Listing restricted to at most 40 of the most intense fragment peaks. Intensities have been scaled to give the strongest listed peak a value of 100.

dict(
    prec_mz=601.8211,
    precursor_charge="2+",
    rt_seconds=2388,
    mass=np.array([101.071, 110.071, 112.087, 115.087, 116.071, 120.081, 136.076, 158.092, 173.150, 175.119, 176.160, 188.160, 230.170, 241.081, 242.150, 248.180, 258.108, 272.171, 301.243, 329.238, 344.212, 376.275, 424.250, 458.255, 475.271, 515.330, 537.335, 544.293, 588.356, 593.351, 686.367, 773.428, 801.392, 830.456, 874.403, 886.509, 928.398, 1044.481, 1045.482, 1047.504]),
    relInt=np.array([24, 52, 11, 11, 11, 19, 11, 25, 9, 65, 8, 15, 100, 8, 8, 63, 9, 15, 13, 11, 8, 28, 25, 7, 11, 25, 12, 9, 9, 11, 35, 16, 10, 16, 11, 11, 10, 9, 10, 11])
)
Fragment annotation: 112.087 immonium R-NH3; 120.081 immonium F; 136.076 immonium Y; 158.092 y1-NH3; 175.119 y1; 230.170 whole tag; 301.243 a1; 329.238 b1; 593.351 b3; 874.403 y7
Candidates, best first:
1. [TMT6plex]-VYTFNSSR | highly likely
Modifications: a TMT 6/10/11-plex tag on the N-terminus
Calculated mass: 1201.6294 Da
Intensity explained: 36%
Bonds covered: 3 of 7
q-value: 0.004
From protein: Calcium-transporting ATPase (LOC100696627, I3IVJ2)
Protein's organism: Oreochromis niloticus
Measured neutral mass: 1201.628 Da
Residues the ladder does not order: Y2-T3, F4-S7

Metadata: The sample was prepared from Oreochromis niloticus niloticus. Sample conditions: fraction: 10. Digestion enzyme: trypsin. Instrument used: Q Exactive. Fragmentation used: HCD.